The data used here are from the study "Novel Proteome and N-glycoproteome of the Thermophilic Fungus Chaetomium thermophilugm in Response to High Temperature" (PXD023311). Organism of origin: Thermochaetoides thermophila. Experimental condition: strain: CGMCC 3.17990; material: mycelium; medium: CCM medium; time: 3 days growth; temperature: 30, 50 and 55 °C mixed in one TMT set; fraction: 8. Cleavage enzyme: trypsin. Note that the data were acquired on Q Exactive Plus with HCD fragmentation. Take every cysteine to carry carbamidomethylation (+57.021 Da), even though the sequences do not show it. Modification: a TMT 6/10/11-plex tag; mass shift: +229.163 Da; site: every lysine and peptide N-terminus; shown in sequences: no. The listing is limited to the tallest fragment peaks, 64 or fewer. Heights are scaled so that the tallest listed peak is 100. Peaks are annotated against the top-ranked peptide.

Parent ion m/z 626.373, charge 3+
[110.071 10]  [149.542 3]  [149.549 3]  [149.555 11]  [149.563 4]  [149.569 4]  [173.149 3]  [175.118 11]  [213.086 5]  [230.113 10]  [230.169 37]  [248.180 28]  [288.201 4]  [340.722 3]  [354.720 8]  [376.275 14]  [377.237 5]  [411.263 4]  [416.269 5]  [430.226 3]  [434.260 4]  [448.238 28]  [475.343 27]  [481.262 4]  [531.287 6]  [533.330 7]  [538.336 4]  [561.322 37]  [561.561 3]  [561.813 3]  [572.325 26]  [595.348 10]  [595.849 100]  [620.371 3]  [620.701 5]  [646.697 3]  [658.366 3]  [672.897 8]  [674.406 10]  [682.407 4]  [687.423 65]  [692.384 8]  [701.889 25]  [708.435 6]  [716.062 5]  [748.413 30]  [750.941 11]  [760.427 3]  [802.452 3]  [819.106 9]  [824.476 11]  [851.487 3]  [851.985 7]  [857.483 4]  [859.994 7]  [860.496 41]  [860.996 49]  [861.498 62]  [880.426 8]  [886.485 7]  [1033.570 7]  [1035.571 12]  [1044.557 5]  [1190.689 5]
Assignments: 376.275 = y(1)+ +K | 475.343 = y(2)+ +V | 687.423 = y(4)+ +PD | 802.452 = y(5)+ +D | 672.897 = y(8)++ +GQK | 750.941 = y(10)++ +GV | 377.237 = b(1)+ +F | 434.260 = b(2)+ +G | 533.330 = b(3)+ +V | 538.336 = b(6)++ +GQK | 1190.689 = b(7)+ +D | 595.849 = b(7)++ | 701.889 = b(9)++ +PD | 620.371 = p-H2O+++ | 620.701 = p-NH3+++ | 230.169 = cleaved tag
Best hit: FGVGQKDPDVK, probability 99%
PTMs: only the fixed ones | Formula: C77[13C]12H144N17[15N]3O23 | Backbone bonds with an ion: 7 of 10 | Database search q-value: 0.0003 | Source protein: Coatomer subunit gamma (CTHT_0012100, G0S125) | Protein positions: 515-525 | Protein's organism: Chaetomium thermophilum | Residues the ladder does not order: G4-K6, P8-D9